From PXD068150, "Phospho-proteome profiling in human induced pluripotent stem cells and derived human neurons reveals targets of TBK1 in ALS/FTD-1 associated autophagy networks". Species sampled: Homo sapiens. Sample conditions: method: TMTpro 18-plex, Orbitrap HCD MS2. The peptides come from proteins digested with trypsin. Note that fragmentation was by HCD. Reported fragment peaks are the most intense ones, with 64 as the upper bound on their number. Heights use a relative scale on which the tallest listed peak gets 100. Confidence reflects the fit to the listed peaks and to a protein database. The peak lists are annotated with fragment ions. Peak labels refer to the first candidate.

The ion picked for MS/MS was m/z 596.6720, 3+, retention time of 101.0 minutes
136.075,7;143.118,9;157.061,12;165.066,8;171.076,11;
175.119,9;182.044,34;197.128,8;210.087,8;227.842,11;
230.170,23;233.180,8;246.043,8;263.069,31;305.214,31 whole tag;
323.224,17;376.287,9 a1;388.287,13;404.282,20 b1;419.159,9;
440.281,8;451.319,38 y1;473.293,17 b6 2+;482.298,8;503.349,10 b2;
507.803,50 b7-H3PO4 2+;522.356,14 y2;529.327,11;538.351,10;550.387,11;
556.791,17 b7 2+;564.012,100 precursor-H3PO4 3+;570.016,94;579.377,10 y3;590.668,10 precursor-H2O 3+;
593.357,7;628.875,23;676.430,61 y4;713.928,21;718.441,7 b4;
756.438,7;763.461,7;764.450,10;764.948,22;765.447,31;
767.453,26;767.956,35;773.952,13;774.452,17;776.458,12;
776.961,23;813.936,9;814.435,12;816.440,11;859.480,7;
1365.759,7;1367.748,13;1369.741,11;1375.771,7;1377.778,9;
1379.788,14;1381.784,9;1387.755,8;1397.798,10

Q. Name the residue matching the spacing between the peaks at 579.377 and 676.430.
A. It works out to 97.053, which fits proline (P) (residue mass 97.053).

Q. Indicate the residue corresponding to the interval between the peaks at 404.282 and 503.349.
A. The gap equals 99.067 and corresponds to valine (V), which has a residue mass of 99.068.

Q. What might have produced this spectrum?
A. [+304.2071]-VVTNARS[+79.9663]PGAK[+304.2071]
Estimated confidence: 0.98

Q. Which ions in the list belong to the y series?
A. y1, y2, y3 and y4.

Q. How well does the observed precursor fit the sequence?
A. Theory gives m/z 596.6723; the error is then -0.6 ppm.

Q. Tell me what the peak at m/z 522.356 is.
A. m/z 522.356 represents y2, namely the last 2 residues (AK), charge 1+.